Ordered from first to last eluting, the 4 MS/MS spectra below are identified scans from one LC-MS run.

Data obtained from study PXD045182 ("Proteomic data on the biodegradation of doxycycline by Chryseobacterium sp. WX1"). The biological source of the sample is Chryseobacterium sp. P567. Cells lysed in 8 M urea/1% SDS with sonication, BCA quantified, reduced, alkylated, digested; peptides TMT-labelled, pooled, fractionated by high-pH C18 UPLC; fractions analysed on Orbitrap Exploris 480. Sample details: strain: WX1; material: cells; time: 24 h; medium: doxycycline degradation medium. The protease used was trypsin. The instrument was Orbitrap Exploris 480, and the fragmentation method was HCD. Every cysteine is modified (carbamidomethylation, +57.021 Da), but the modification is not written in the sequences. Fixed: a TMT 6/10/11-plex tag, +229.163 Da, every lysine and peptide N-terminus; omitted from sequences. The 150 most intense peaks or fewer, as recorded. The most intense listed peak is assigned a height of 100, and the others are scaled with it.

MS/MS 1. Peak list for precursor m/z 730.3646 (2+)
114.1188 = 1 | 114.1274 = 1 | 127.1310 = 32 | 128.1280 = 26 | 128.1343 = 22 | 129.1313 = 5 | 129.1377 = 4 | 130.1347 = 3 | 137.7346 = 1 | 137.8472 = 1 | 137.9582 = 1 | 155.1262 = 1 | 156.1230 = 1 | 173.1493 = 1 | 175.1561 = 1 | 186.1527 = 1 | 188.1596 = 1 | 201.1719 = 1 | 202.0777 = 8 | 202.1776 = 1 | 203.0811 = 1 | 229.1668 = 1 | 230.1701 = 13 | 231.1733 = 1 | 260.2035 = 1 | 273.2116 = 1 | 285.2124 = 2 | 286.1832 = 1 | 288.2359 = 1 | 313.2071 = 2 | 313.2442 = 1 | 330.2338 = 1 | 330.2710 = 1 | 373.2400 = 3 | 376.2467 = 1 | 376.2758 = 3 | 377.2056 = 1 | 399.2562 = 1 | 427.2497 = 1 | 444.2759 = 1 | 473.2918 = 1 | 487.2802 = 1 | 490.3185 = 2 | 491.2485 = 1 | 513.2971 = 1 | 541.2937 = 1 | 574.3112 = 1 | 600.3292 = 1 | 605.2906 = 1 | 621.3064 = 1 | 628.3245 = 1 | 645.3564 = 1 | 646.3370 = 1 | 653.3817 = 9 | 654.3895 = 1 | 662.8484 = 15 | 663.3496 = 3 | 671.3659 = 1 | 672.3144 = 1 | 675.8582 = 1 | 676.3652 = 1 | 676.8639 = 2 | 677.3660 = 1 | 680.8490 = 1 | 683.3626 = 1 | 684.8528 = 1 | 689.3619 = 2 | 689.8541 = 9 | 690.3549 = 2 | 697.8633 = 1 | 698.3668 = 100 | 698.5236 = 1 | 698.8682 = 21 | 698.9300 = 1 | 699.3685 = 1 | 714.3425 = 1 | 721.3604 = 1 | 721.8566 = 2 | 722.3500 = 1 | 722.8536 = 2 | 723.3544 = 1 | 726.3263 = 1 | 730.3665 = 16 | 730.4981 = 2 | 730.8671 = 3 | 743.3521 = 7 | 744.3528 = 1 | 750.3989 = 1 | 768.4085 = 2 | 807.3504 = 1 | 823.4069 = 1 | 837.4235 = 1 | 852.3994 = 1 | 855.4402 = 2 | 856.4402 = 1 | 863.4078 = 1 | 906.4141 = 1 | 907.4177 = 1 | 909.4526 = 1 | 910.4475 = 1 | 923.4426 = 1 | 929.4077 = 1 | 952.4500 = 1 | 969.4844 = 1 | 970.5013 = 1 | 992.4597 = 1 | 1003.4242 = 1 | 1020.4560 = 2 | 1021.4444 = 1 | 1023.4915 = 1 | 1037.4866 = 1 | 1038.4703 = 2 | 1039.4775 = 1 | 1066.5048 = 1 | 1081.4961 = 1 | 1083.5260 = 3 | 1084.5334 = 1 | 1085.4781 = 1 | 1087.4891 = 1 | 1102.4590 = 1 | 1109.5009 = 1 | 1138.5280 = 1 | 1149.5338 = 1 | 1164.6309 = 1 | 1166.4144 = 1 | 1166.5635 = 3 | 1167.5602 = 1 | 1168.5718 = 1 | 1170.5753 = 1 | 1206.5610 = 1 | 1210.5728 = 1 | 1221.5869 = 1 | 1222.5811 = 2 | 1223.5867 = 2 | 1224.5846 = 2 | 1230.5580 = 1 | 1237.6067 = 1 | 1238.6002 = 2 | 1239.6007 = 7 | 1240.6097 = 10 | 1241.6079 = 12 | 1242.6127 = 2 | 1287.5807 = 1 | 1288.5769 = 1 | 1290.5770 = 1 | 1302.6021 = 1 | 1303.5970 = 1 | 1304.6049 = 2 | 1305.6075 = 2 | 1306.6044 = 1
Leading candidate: M[+15.9949]NNSDYNK
Probability: 0.90
Competing matches: nothing close
Fragment annotation: 127.13 is tag reporter; 128.13 is tag reporter; 128.13 is tag reporter; 129.13 is tag reporter; 129.14 is tag reporter; 130.13 is tag reporter; 230.17 is whole tag; 231.17 is whole tag isotope; 376.28 is y1; 377.21 is b1; 427.25 is b2-64; 473.29 is y2-17; 490.32 is y2; 491.25 is b2; 541.29 is b3-64; 605.29 is b3; 628.32 is b4-64; 653.38 is y3; 654.39 is y3 isotope; 698.37 is parent-64^2; 698.87 is parent-64^2 isotope; 699.37 is parent-64^2 2nd isotope; 721.36 is parent-18^2; 721.86 is parent-17^2; 730.37 is parent^2; 730.87 is parent^2 isotope; 743.35 is b5-64; 744.35 is b5-64 isotope; 750.40 is y4-18; 768.41 is y4; 807.35 is b5; 837.42 is y5-18; 855.44 is y5; 856.44 is y5 isotope; 906.41 is b6-64; 907.42 is b6-64 isotope; 952.45 is y6-17; 969.48 is y6; 1020.46 is b7-64; 1066.50 is y7-17; 1083.53 is y7; 1084.53 is y7 isotope

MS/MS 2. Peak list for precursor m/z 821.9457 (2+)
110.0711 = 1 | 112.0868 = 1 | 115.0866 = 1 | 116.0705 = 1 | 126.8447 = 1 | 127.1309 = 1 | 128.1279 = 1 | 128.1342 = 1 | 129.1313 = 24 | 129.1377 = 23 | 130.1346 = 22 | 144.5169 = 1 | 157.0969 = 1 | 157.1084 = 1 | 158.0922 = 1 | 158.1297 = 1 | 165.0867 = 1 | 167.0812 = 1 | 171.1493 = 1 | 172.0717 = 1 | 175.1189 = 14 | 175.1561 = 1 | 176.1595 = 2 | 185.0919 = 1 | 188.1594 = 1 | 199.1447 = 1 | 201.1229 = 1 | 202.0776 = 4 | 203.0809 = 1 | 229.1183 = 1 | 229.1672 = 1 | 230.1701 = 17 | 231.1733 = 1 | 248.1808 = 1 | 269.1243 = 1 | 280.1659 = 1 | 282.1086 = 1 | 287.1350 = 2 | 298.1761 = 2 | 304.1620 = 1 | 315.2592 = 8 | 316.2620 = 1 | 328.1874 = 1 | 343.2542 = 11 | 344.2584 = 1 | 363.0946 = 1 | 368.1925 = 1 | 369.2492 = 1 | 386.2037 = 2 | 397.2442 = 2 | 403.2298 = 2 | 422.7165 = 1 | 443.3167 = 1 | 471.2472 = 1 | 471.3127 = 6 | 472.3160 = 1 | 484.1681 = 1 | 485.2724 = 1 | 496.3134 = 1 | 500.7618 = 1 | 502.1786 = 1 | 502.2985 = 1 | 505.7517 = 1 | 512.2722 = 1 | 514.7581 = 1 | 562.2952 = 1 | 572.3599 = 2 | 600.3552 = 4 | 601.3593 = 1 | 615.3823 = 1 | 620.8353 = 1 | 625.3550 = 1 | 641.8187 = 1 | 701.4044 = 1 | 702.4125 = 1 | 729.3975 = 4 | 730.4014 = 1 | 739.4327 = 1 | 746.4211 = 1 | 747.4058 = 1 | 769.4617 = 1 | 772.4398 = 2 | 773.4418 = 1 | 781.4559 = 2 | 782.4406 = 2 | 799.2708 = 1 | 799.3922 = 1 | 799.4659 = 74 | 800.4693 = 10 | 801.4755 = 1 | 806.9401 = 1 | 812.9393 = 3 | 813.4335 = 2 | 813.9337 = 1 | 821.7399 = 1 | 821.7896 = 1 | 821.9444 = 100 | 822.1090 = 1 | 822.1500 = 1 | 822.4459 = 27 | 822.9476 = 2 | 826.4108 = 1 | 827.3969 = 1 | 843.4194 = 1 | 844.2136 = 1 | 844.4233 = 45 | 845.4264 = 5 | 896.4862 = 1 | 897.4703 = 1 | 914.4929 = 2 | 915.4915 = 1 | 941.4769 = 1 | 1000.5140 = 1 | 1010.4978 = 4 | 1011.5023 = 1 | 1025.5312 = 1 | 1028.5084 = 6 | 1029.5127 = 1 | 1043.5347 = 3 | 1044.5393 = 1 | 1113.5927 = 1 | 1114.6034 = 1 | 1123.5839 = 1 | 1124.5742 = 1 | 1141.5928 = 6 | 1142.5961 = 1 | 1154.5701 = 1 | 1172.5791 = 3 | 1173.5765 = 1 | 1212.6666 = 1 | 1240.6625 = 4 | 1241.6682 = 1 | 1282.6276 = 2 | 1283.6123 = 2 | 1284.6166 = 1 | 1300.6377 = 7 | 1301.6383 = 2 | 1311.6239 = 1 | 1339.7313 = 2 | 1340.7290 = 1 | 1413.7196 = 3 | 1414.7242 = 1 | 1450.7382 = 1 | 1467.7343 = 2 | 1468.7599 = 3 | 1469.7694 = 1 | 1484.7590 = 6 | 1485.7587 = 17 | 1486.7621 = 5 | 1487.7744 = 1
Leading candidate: IQEEDPSLVVER
Probability: 0.99
Competing matches: nothing close
Fragment annotation: 112.09 is Imm-R-17; 127.13 is tag reporter; 128.13 is tag reporter; 128.13 is tag reporter; 129.13 is tag reporter; 129.14 is tag reporter; 130.13 is tag reporter; 157.10 is int(PS-28); 157.11 is y1-18; 158.09 is y1-17; 167.08 is int(PS-18); 171.15 is int(VV-28); 175.12 is y1; 185.09 is int(PS); 199.14 is int(VV); 201.12 is int(SL); 229.12 is int(VE); 230.17 is whole tag; 231.17 is whole tag isotope; 280.17 is int(PSL-18); 287.14 is y2-17; 298.18 is int(PSL); 304.16 is y2; 315.26 is a1; 316.26 is a1 isotope; 328.19 is int(VVE); 343.25 is b1; 344.26 is b1 isotope; 386.20 is y3-17; 397.24 is int(PSLV); 403.23 is y3; 443.32 is a2; 471.31 is b2; 472.32 is b2 isotope; 485.27 is y4-17; 496.31 is int(PSLVV); 502.18 is int(QEED); 502.30 is y4; 572.36 is a3; 600.36 is b3; 601.36 is b3 isotope; 615.38 is y5; 625.36 is int(PSLVVE); 641.82 is y11-18^2; 701.40 is a4; 702.41 is a4 isotope; 729.40 is b4; 730.40 is b4 isotope; 781.46 is y7-18; 782.44 is y7-17; 799.47 is y7; 800.47 is y7 isotope; 801.48 is y7 2nd isotope; 812.94 is parent-18^2; 813.43 is parent-18^2 isotope; 813.93 is parent-18^2 2nd isotope; 821.94 is parent^2; 822.45 is parent^2 isotope; 822.95 is parent^2 2nd isotope; 826.41 is b5-18; 827.40 is b5-17; 844.42 is b5; 845.43 is b5 isotope; 896.49 is y8-18; 897.47 is y8-17; 914.49 is y8; 915.49 is y8 isotope; 941.48 is b6; 1000.51 is a7; 1010.50 is b7-18; 1011.50 is b7-18 isotope; 1025.53 is y9-18; 1028.51 is b7; 1029.51 is b7 isotope; 1043.53 is y9; 1044.54 is y9 isotope; 1113.59 is a8; 1114.60 is a8 isotope; 1123.58 is b8-18; 1141.59 is b8; 1142.60 is b8 isotope; 1154.57 is y10-18; 1172.58 is y10; 1173.58 is y10 isotope; 1212.67 is a9; 1240.66 is b9; 1241.67 is b9 isotope; 1282.63 is y11-18; 1283.61 is y11-17; 1284.62 is y11-17 isotope; 1300.64 is y11; 1301.64 is y11 isotope; 1339.73 is b10; 1340.73 is b10 isotope; 1468.76 is b11; 1469.77 is b11 isotope

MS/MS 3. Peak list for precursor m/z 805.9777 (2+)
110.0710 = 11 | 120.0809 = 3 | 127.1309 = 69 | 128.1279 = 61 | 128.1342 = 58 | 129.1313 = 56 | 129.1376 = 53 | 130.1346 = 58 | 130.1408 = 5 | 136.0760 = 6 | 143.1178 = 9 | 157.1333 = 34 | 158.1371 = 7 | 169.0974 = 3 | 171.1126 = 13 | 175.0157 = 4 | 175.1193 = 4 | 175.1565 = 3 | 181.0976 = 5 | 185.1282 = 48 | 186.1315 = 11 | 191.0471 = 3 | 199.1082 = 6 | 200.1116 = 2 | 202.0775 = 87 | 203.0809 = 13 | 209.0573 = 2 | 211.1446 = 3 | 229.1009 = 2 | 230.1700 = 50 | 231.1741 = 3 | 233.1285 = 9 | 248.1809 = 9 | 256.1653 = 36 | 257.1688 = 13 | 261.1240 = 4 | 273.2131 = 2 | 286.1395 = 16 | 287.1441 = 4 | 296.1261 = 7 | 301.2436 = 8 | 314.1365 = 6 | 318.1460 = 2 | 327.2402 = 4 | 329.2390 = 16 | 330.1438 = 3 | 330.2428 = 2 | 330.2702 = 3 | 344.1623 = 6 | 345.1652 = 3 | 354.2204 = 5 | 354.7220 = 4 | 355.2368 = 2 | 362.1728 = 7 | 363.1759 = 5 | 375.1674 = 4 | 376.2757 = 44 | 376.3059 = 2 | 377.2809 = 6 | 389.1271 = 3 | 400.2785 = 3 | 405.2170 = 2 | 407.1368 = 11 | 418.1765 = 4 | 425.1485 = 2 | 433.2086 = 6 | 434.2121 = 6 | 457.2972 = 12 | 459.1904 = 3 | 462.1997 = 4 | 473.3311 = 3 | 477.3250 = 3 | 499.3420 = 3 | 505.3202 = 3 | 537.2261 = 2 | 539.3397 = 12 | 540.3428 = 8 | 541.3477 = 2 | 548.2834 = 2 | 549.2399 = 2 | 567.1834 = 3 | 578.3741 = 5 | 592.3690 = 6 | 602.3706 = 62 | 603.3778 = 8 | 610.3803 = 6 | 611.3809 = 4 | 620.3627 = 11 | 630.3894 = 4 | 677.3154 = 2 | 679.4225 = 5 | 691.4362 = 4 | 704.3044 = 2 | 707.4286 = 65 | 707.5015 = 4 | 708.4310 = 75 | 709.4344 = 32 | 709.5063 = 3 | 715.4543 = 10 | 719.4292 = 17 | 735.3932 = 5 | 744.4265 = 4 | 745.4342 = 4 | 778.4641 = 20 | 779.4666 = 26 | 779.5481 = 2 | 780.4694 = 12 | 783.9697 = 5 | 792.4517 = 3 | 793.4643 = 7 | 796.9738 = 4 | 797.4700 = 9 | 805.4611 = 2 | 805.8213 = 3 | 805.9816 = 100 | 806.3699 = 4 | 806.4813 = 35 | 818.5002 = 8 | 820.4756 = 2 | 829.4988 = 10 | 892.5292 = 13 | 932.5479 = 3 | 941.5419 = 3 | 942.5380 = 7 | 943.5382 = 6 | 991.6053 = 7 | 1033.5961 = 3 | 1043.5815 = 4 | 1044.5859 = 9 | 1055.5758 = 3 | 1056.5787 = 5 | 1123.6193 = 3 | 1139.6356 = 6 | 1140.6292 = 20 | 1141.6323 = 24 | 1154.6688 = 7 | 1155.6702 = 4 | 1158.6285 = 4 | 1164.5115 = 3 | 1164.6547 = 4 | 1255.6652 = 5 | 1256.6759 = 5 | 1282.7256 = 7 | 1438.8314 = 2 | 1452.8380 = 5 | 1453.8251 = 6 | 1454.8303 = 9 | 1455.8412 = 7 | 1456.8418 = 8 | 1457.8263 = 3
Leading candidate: VQYVVNTTTK
Probability: 0.99
Competing matches: nothing close
Protein match: Carbamoyl phosphate synthase large chain (carB, A0AAD0YWU3)
Fragment annotation: 127.13 is tag reporter; 128.13 is tag reporter; 128.13 is tag reporter; 129.13 is tag reporter; 129.14 is tag reporter; 130.13 is tag reporter; 130.14 is tag reporter; 136.08 is Imm-Y; 230.17 is whole tag; 231.17 is whole tag isotope; 301.24 is a1; 329.24 is b1; 330.24 is b1 isotope; 376.28 is y1; 377.28 is y1 isotope; 457.30 is b2; 477.33 is y2; 578.37 is y3; 592.37 is a3; 620.36 is b3; 679.42 is y4; 691.44 is a4; 719.43 is b4; 793.46 is y5; 796.97 is parent-18^2; 797.47 is parent-17^2; 805.98 is parent^2; 806.48 is parent^2 isotope; 818.50 is b5; 892.53 is y6; 932.55 is b6; 991.61 is y7; 1033.60 is b7; 1154.67 is y8; 1155.67 is y8 isotope; 1282.73 is y9

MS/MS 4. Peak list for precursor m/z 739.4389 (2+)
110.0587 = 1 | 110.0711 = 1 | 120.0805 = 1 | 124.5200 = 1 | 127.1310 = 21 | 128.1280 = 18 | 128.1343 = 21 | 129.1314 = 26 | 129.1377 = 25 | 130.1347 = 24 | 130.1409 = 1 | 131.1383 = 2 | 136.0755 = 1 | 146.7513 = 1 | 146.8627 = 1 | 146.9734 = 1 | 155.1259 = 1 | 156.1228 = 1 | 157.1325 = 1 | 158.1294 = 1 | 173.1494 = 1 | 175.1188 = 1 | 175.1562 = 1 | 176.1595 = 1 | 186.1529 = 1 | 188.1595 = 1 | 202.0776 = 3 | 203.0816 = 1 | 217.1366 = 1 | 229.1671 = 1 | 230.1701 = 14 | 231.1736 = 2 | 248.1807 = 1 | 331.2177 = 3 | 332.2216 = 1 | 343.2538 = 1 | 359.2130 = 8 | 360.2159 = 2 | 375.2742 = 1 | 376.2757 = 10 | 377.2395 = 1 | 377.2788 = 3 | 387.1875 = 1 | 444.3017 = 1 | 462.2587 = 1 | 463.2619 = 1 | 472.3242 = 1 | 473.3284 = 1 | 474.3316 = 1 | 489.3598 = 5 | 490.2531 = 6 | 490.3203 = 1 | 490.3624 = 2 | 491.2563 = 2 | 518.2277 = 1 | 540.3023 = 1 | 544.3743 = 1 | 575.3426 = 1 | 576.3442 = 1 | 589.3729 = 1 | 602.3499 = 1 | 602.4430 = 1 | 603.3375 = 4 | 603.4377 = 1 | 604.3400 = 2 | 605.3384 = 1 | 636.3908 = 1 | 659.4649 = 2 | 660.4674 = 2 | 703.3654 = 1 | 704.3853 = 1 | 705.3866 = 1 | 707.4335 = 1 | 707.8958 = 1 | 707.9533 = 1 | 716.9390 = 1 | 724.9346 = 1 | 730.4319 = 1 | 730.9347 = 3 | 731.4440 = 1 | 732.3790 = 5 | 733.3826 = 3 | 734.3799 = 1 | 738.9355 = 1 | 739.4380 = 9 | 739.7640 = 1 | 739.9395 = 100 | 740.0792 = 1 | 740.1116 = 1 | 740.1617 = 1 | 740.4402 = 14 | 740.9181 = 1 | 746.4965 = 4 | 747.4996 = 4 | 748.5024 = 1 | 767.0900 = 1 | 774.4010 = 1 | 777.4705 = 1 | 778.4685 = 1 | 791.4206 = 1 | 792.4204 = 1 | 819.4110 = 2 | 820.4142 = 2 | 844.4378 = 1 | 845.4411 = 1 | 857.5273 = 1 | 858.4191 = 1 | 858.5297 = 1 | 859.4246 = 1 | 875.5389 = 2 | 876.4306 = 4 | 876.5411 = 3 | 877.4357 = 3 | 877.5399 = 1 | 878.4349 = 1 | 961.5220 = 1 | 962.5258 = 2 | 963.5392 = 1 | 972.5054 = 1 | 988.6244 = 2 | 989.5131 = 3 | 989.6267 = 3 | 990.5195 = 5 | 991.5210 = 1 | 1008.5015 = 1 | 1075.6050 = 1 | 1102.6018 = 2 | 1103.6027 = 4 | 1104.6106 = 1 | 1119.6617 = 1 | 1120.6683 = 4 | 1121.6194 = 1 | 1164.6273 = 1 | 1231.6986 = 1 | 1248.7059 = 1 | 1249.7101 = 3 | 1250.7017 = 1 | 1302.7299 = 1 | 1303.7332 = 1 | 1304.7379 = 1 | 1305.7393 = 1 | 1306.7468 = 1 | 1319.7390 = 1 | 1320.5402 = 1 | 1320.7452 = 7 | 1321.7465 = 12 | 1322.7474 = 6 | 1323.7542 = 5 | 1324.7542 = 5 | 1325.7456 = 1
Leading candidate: EMLESGIIK
Probability: 0.99
Competing matches: nothing close
Fragment annotation: 127.13 is tag reporter; 128.13 is tag reporter; 128.13 is tag reporter; 129.13 is tag reporter; 129.14 is tag reporter; 130.13 is tag reporter; 130.14 is tag reporter; 131.14 is tag reporter; 230.17 is whole tag; 231.17 is whole tag isotope; 331.22 is a1; 332.22 is a1 isotope; 359.21 is b1; 360.22 is b1 isotope; 376.28 is y1; 377.28 is y1 isotope; 387.19 is int(LESG); 462.26 is a2; 463.26 is a2 isotope; 489.36 is y2; 490.25 is b2; 490.36 is y2 isotope; 491.26 is b2 isotope; 575.34 is a3; 576.34 is a3 isotope; 602.44 is y3; 603.34 is b3; 604.34 is b3 isotope; 605.34 is b3 2nd isotope; 659.46 is y4; 660.47 is y4 isotope; 704.39 is a4; 705.39 is a4 isotope; 730.43 is parent-18^2; 732.38 is b4; 733.38 is b4 isotope; 734.38 is b4 2nd isotope; 739.44 is parent^2; 746.50 is y5; 747.50 is y5 isotope; 748.50 is y5 2nd isotope; 791.42 is a5; 792.42 is a5 isotope; 819.41 is b5; 820.41 is b5 isotope; 857.53 is y6-18; 858.42 is b6-18; 859.42 is b6-18 isotope; 875.54 is y6; 876.43 is b6; 877.44 is b6 isotope; 878.43 is b6 2nd isotope; 961.52 is a7; 962.53 is a7 isotope; 988.62 is y7; 989.51 is b7; 1102.60 is b8; 1119.66 is y8